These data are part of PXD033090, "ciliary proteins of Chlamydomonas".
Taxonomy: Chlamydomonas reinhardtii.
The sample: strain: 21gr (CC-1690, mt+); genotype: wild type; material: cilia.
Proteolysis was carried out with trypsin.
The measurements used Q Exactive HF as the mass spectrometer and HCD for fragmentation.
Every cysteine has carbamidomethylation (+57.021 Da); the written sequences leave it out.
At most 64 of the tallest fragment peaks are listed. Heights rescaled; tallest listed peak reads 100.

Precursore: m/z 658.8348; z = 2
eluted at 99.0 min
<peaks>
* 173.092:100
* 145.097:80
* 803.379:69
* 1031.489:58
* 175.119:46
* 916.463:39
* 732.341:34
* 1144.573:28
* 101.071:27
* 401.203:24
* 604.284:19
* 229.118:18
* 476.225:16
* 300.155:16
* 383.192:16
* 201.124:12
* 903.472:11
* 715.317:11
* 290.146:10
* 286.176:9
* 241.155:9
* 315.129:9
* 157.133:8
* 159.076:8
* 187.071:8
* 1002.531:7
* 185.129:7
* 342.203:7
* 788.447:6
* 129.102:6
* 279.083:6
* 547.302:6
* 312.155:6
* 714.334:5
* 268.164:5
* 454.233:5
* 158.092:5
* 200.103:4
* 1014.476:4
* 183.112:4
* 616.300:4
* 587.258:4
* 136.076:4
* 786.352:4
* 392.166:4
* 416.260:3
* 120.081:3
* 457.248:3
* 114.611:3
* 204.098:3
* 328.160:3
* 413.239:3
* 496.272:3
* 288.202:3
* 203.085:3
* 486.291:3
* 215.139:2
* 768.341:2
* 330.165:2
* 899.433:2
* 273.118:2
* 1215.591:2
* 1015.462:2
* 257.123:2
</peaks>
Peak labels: [(175.119, "y1 +R"), (290.146, "y2 +D"), (476.225, "y3 +W"), (604.284, "y4 +Q"), (732.341, "y5 +Q"), (803.379, "y6 +A"), (916.463, "y7 +L"), (1031.489, "y8 +D"), (1144.573, "y9 +L"), (173.092, "b2 +TA"), (286.176, "b3 +L"), (401.203, "b4 +D"), (158.092, "y1-NH3"), (273.118, "y2-NH3"), (587.258, "y4-NH3"), (714.334, "y5-H2O"), (715.317, "y5-NH3"), (786.352, "y6-NH3"), (899.433, "y7-NH3"), (268.164, "b3-H2O"), (383.192, "b4-H2O"), (496.272, "b5-H2O"), (145.097, "a2"), (157.133, "internal-AL-CO"), (185.129, "internal-AL"), (200.103, "internal-AQ"), (201.124, "internal-LD-CO"), (229.118, "internal-LD"), (257.123, "internal-QQ"), (300.155, "internal-ALD"), (328.160, "internal-AQQ"), (342.203, "internal-LDL"), (413.239, "internal-ALDL"), (101.071, "imm. Q")]
Proposed peptide: TALDLAQQWDR, probability 0.99
Elemental formula: C57H89N17O19
Precursor mass error: +2.3 ppm
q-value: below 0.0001
Source protein: Uncharacterized protein (CHLRE_17g746697v5, A0A2K3CS38)
Protein positions: 478-488
Organism: Chlamydomonas reinhardtii
Observed mass: 1315.655 Da
Residues the ladder does not order: T1-A2